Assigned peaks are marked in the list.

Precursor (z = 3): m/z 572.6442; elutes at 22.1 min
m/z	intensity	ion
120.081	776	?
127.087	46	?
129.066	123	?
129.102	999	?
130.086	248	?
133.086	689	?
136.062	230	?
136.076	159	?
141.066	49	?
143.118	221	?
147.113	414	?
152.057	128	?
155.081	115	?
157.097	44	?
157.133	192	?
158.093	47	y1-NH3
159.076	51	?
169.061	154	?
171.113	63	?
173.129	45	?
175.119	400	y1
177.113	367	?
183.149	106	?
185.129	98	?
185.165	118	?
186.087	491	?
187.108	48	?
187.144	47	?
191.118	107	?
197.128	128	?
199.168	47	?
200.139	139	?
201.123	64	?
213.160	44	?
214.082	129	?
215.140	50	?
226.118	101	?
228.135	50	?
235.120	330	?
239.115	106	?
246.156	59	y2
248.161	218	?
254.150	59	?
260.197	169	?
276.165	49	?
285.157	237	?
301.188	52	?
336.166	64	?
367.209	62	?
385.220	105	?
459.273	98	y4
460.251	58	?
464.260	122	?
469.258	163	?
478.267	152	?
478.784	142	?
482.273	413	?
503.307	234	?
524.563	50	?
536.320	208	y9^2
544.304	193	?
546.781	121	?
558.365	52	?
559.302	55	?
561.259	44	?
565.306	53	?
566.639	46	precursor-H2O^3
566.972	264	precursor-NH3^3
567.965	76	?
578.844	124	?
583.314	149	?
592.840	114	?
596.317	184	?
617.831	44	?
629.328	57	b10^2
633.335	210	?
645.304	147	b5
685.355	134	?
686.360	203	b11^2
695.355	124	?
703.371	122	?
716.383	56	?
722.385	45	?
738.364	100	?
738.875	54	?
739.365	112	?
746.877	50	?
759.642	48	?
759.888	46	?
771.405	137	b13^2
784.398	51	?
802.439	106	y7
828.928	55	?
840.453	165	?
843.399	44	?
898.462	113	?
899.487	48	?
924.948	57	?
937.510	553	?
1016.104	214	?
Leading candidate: REMIDRLTELNVAR
Chance of being right: 90%
PTMs: none
Formula: C71H126N24O23S
Monoisotopic mass: 1714.9148 Da
Error: -2.4 ppm
Explained intensity: 12%
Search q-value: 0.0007
Neutral mass: 1714.911 Da

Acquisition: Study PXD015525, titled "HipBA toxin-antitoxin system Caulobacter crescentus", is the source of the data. Derived from Caulobacter vibrioides NA1000. Cells lysed by pressure disruption, TCA/acetone protein precipitation, Lys-C/trypsin digestion, SCX fractionation, Fe-IMAC phosphopeptide enrichment; nano-LC C18 reversed phase, Q Exactive data-dependent MS/MS, positive mode. Conditions of this sample: strain: NA1000; material: cells; genotype: wild type; time: exponential phase; medium: PYE; extract: SCX fraction, IMAC phosphopeptide enrichment. For digestion, trypsin was used. Spectra from Q Exactive, fragmentation method HCD.